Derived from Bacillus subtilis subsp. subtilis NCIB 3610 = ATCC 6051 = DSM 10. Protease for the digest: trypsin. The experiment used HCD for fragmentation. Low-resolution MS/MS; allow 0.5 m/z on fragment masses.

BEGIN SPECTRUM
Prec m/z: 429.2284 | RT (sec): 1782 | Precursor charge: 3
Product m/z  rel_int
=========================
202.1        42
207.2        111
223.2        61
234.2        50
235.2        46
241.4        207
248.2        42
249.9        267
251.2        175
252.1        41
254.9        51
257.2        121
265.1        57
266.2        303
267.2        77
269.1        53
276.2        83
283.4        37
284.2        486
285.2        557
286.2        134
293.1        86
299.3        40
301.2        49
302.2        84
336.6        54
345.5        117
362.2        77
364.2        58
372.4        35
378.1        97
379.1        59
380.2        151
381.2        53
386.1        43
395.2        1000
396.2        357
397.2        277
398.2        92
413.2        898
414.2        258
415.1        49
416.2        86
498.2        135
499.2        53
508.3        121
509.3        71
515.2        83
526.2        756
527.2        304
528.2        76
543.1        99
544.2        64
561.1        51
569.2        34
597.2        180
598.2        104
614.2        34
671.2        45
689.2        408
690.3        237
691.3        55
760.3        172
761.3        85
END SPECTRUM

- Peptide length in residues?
  10 residues.

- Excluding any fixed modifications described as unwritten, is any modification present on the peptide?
  No.

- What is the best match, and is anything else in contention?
  HFQIAYEIHK, confident

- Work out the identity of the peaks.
  - b(3)-18, 395.2
- b(3), 413.2
- y(4) or b(4), 526.2
- b(2), 285.2
- y(2), 284.2
- y(5), 689.2
- b(3)-18 M+1, 396.2
- y(2)-18, 266.2
- y(3), 397.2
- b(3) M+1, 414.2
- y(5) M+1, 690.3
- b(5), 597.2
- y(6) or b(6), 760.3
- y(3)-17, 380.2
- a(4), 498.2
- a(2), 257.2
- b(4)-18 or y(4)-18, 508.3
- y(5)^2+, 345.5
- b(3)^2+, 207.2
- y(3) M+1, 398.2
- y(3)-17 M+1, 381.2